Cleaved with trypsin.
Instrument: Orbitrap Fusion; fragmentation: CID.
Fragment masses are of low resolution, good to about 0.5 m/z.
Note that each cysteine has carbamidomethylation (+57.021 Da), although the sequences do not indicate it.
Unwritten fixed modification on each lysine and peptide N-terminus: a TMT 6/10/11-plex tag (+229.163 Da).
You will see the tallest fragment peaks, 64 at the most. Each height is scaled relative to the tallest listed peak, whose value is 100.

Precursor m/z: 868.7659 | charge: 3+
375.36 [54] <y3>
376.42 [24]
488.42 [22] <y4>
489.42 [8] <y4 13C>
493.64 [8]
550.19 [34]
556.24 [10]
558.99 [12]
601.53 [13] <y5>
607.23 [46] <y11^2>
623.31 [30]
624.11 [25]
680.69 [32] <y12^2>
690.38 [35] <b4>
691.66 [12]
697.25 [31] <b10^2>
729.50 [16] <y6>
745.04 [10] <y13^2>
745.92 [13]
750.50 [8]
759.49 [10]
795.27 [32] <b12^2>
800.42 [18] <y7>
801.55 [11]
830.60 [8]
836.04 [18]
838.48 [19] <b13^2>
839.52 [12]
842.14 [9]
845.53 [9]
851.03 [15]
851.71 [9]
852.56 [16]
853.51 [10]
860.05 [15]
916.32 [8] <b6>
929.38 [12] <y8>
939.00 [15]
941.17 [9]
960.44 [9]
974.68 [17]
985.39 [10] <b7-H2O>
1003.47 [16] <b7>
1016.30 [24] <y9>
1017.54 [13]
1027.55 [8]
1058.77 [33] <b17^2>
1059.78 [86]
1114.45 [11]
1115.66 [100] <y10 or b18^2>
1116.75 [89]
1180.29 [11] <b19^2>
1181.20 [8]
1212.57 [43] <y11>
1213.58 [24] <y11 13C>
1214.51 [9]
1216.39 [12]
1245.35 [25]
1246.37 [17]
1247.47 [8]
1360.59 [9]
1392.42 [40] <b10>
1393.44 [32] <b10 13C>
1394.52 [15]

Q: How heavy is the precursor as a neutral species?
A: Neutral mass = 3 × (m/z − 1.00728) = 2603.276 Da.

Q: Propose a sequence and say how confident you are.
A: {"DNCAPESIEFPVSEAQILEAR": "firm"}